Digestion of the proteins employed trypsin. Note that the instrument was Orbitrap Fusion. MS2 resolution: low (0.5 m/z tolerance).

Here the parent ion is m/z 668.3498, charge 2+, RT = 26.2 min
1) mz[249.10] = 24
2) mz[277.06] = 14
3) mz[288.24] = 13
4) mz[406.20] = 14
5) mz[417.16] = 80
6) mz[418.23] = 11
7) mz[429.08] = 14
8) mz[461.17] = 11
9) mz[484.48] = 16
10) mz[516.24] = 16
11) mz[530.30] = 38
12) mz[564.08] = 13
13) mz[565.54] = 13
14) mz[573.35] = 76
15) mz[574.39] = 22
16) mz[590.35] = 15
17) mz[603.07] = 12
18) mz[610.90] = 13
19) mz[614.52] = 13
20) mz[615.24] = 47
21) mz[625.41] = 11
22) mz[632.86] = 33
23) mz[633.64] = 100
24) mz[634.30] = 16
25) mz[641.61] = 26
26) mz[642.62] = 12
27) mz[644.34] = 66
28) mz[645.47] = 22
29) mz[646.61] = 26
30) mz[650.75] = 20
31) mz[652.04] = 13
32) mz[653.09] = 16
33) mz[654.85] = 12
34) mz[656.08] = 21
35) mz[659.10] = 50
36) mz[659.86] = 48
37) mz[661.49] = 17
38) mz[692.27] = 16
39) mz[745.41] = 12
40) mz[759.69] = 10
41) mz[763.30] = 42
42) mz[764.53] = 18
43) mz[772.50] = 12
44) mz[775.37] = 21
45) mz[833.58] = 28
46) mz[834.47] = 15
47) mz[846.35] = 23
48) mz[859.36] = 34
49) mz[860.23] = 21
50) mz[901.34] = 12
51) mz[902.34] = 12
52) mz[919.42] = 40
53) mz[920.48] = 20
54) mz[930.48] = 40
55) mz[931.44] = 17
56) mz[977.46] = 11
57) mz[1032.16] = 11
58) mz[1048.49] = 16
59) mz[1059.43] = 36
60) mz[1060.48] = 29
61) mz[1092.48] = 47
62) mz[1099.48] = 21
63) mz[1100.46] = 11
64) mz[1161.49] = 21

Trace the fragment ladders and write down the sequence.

The 2+ precursor at m/z 668.3498 corresponds to a neutral mass of 1334.685 Da.

From a start of water plus a proton (19.018), the y ions read from the C-terminal end:
y2 288.24: +269.22 = a mass that would fit L/I + R
y3 417.16: +128.92 = E
y4 516.24: +99.08 = V
y5 573.35: +57.11 = G
y6 644.34: +70.99 = A
y7 772.50: +128.16 = K/Q
y8 859.36: +86.86 = S
y9 930.48: +71.12 = A
y10 1059.43: +128.95 = E
Whole peptide (MH+) minus the last y ion: 276.26 = a mass that would fit E + F, or E + M(+15.99), or L/I + Y

In the b series, reading runs from the N-terminus and begins at a proton (1.007):
b2 277.06: +276.05 = a mass that would fit E + F, or E + M(+15.99), or L/I + Y
b3 406.20: +129.14 = E
b5 564.08: +157.88 = a mass that would fit A + S, or G + T
b6 692.27: +128.19 = K/Q
b7 763.30: +71.03 = A
b? 919.42: +156.12 = a mass that would fit R, or G + V
b? 1048.49: +129.07 = E
b? 1161.49: +113.00 = L/I
Spacing between the final b ion and MH+ minus water: 156.19 = R

So far the sequence reads <276.05>EAS(K/Q)AGVELR, with masses in place of the unread parts. Leu and Ile weigh the same, so both are written L.

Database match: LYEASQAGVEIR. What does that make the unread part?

Gap 276.05 -> LY (276.147)
The whole peptide comes to 1334.683 Da, against 1334.685 measured.

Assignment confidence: confident, 99%
Annotated peaks:
249.10	a2
277.06	b2
288.24	y2
406.20	b3
417.16	y3
418.23	y3+i
516.24	y4
530.30	y10(2+)
564.08	b5
573.35	y5
574.39	y5+i
644.34	y6
645.47	y6+i
659.10	prec-H2O(2+)
692.27	b6
763.30	b7
772.50	y7
859.36	y8
860.23	y8+i
901.34	b9-H2O
902.34	b9-NH3
919.42	b9
920.48	b9+i
930.48	y9
931.44	y9+i
1048.49	b10
1059.43	y10
1060.48	y10+i
1161.49	b11